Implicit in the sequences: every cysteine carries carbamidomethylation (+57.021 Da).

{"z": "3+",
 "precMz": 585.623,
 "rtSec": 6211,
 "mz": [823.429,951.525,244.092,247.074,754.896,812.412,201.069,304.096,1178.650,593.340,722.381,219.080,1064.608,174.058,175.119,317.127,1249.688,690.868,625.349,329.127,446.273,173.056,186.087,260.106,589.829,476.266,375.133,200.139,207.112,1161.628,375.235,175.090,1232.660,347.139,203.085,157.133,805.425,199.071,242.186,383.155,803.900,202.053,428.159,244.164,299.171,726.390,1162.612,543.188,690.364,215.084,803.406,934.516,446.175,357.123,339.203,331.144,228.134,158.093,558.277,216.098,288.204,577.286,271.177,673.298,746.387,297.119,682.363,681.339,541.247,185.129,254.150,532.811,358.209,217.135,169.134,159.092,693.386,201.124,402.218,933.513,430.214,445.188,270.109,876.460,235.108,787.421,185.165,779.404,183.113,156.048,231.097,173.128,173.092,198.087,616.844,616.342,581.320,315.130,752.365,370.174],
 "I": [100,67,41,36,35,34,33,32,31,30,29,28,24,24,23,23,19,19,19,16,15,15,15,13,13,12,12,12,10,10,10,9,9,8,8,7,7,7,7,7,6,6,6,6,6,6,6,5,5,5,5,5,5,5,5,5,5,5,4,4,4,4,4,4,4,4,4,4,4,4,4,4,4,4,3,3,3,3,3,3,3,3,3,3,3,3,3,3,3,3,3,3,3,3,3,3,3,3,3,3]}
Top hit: MDGAMANLKTEFASLR (confident, 99%)
Explained intensity: 77%; Bond coverage: 15 of 15; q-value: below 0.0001; Measured neutral mass: 1753.847 Da; Order not fixed by the main ion series: none
Interpreted peaks:
* 175.119 = y1
* 288.204 = y2
* 375.235 = y3
* 446.273 = y4
* 593.340 = y5
* 722.381 = y6
* 823.429 = y7
* 951.525 = y8
* 476.266 = y8^2
* 1064.608 = y9
* 532.811 = y9^2
* 1178.650 = y10
* 589.829 = y10^2
* 1249.688 = y11
* 625.349 = y11^2
* 690.868 = y12^2
* 726.390 = y13^2
* 754.896 = y14^2
* 812.412 = y15^2
* 247.074 = b2
* 304.096 = b3
* 375.133 = b4
* 158.093 = y1-NH3
* 271.177 = y2-NH3
* 358.209 = y3-NH3
* 805.425 = y7-H2O
* 933.513 = y8-H2O
* 1161.628 = y10-NH3
* 581.320 = y10-NH3^2
* 1232.660 = y11-NH3
* 616.342 = y11-H2O^2
* 746.387 = y14-NH3^2
* 803.406 = y15-H2O^2
* 803.900 = y15-NH3^2
* 357.123 = b4-H2O
* 219.080 = a2
* 347.139 = a4
* 173.056 = internal DG
* 173.128 = internal SL-CO
* 175.090 = internal AM-CO
* 183.113 = internal SL-H2O
* 186.087 = internal AN
* 200.139 = internal NL-CO
* 201.124 = internal SL
* 203.085 = internal AM
* 228.134 = internal NL
* 231.097 = internal TE
* 242.186 = internal LK
* 244.092 = internal DGA
* 260.106 = internal GAM
* 299.171 = internal ANL
* 317.127 = internal MAN
* 331.144 = internal GAMA
* 430.214 = internal MANL
* 616.844 = y11-H2O^2+i

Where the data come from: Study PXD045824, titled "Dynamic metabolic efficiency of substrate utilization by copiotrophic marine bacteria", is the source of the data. The study covers Alteromonas macleodii and Ruegeria pomeroyi DSS-3. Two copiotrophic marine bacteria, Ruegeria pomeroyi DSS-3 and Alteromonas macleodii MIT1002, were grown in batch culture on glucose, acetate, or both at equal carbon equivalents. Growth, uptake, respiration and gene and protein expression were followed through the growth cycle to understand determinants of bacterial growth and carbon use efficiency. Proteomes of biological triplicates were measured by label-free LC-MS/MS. Enzymatic digestion was performed using trypsin. Instrument | Orbitrap Fusion.